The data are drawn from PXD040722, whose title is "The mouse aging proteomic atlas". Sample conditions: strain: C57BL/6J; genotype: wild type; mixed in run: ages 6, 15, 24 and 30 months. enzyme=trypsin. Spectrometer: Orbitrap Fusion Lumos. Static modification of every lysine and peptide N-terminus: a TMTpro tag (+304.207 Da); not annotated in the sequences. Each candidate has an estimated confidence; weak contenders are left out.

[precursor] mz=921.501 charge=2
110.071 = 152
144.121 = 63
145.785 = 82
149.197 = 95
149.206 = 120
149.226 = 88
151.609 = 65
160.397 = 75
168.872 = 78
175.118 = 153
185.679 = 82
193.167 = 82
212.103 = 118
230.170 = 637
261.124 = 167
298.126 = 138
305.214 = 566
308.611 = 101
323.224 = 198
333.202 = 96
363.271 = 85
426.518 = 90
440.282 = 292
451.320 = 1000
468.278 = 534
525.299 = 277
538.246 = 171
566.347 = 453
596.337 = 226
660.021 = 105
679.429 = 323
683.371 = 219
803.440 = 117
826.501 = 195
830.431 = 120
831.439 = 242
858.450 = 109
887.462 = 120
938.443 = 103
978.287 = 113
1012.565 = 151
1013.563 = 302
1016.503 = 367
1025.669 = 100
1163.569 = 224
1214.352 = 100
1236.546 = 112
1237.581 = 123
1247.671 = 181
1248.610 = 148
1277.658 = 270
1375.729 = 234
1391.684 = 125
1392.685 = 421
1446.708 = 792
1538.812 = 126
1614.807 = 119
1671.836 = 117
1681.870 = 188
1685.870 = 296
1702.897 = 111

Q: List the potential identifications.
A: YGASFGEFIDK
Assignment confidence: 99%

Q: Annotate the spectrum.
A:
y1 451.320
y2 566.347
y3 679.429
y4 826.501
y6 1012.565
b1 468.278
b2 525.299
b3 596.337
b4 683.371
b5 830.431
b6 887.462
b7 1016.503
b8 1163.569
b10 1391.684
a1 440.282
cleaved tag 305.214

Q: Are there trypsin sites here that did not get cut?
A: There are none.